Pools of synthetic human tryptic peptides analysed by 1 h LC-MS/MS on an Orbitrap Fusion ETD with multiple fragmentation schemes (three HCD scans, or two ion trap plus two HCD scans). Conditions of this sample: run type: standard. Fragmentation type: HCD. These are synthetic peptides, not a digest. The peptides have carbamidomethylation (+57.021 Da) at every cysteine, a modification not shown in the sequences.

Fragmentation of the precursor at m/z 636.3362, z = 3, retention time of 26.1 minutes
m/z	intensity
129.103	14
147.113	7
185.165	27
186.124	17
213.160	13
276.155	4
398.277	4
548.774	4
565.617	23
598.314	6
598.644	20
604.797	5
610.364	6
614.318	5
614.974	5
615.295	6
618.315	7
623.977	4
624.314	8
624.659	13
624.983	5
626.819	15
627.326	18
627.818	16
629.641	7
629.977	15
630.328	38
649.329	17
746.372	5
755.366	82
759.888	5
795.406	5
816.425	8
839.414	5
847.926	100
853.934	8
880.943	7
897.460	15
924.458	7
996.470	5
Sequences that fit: {"LVGKPDGTSKECVFIEK": 0.99}
Mods: only the fixed ones | Theoretical neutral mass: 1905.9870 Da | Precursor error: -0.1 ppm | Explained intensity: 77% | Backbone bonds with an ion: 9 of 16 | Precursor neutral mass: 1905.987 Da | Order taken from the database: G3-K4, P5-D6, G7-K10, C12-F14
Peak identities:
ion	m/z
y15^2+	847.926
y13^2+	755.366
prec-H2O^3+	630.328
a2	185.165
y15^3+	565.617
y16^3+	598.644
GK internal	186.124
y11^2+	649.329
b12-H2O^2+	627.818
y16^2+	897.460
y1-H2O	129.103
b2	213.160
b15^2+	816.425
y1	147.113
b16^2+	880.943
y7	924.458
b6	610.364
y13-H2O^2+	746.372
y15-NH3^2+	839.414
b14^2+	759.888
y6	795.406
y2	276.155
b4	398.277